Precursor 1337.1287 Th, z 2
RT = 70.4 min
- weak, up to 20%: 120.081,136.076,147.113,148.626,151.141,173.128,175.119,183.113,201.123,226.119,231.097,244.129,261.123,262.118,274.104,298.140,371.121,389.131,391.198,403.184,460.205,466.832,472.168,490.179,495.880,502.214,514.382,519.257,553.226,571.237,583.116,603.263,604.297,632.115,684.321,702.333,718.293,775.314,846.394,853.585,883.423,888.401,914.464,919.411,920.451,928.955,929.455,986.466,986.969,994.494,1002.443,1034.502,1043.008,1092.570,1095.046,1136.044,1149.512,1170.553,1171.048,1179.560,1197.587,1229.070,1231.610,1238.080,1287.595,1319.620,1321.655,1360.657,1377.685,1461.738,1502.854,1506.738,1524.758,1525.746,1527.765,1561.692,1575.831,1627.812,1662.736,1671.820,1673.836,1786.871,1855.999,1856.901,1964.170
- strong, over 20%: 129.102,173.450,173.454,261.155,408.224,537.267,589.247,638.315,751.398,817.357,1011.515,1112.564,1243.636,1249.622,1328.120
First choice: VTDSGEIDANFFQHTPYLTEFNK
Confidence in the match: 0.99
Competing matches: nothing close
Precursor error: +1.3 ppm; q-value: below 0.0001
Fragment assignments: [(120.081, "Imm-F"), (129.102, "y1-H2O"), (136.076, "Imm-Y"), (147.113, "y1"), (173.128, "a2"), (183.113, "b2-H2O"), (201.123, "b2"), (231.097, "int(TE)"), (244.129, "y2-NH3"), (261.123, "int(PY)"), (261.155, "y2"), (262.118, "int(NF)"), (274.104, "int(SGE)"), (298.140, "b3-H2O"), (389.131, "int(DSGE)"), (391.198, "y3-NH3"), (403.184, "b4"), (408.224, "y3"), (460.205, "b5"), (519.257, "y4-H2O"), (537.267, "y4"), (571.237, "b6-H2O"), (589.247, "b6"), (604.297, "int(PYLTE)"), (638.315, "y5"), (684.321, "b7-H2O"), (702.333, "b7"), (751.398, "y6"), (817.357, "b8"), (888.401, "b9"), (914.464, "y7"), (928.955, "y15^2"), (929.455, "y15^2 iso1"), (986.466, "y16^2"), (986.969, "y16^2 iso1"), (994.494, "y8-NH3"), (1002.443, "b10"), (1011.515, "y8"), (1034.502, "y17-NH3^2"), (1043.008, "y17^2"), (1112.564, "y9"), (1136.044, "y19^2"), (1149.512, "b11"), (1170.553, "y20-H2O^2"), (1171.048, "y20-NH3^2"), (1179.560, "y20^2"), (1231.610, "y10-H2O"), (1249.622, "y10"), (1287.595, "y22^2"), (1328.120, "parent-H2O^2"), (1360.657, "y11-NH3"), (1377.685, "y11"), (1506.738, "y12-H2O"), (1524.758, "y12"), (1561.692, "b14"), (1662.736, "b15"), (1671.820, "y13"), (1856.901, "y15")]

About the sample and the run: Species in the dataset: Sulfurospirillum multivorans and Sulfurospirillum cavolei NBRC 109482. The sample: material: cells; extract: crude extract, short SDS gel cleanup. The protease used was trypsin. The instrument in this experiment was Orbitrap Fusion; ions were fragmented by HCD.